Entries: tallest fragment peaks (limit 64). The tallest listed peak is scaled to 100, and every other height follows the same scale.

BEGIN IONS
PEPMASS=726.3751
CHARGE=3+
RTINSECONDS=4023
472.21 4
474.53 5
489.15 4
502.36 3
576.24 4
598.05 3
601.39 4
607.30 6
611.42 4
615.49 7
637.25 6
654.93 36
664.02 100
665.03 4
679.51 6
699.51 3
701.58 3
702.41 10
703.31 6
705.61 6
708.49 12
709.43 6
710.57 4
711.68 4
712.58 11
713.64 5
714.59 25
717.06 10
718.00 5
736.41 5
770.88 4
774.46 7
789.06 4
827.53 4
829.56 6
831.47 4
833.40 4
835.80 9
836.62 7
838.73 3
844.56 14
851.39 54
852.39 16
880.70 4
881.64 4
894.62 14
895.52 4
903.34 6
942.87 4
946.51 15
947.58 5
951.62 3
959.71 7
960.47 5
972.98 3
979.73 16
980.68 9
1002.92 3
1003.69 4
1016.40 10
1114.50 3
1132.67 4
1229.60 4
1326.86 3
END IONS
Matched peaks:
664.02 → y12 2+
851.39 → b7
654.93 → y12-H2O 2+
852.39 → b7 M+1
946.51 → y8
844.56 → y15 2+
708.49 → a6
712.58 → y13-H2O 2+
1016.40 → b18 2+
702.41 → y6
835.80 → y15-H2O 2+ or y15-NH3 2+
615.49 → y11 2+
637.25 → b5
736.41 → b6
947.58 → y8 M+1
1229.60 → y11
833.40 → b7-H2O
770.88 → y14 2+
472.21 → b4-H2O
601.39 → y5
831.47 → y7
502.36 → y4
951.62 → y17 2+
Suggested sequence: FQTIM(ox)VDPPSVDETVEILK (99%)
Modified residues: oxidation on M5
Elemental formula: C97H157N21O33S
Precursor mass error: +2.8 ppm
Bond coverage: 12 of 18
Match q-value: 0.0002
Observed mass: 2176.103 Da
Order not fixed by the main ion series: F1-Q2, T3-I4, P9-V11, E16-L18

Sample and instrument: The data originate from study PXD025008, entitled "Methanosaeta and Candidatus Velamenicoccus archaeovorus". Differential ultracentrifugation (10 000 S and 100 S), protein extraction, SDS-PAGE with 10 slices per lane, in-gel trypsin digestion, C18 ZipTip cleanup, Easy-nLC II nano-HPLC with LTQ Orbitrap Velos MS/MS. Sample details: run type: fraction series; organism: Methanosaeta and Candidatus Velamenicoccus archaeovorus (enrichment culture); material: cells; medium: methanogenic medium with limonene as carbon source; extract: 10 000 S pellet (10kS cells); fraction: gel slice 02. The peptides come from proteins digested with trypsin. Instrument: LTQ Orbitrap Velos; fragmentation: CID. Fragments were measured at unit resolution, so match them within 0.5 m/z.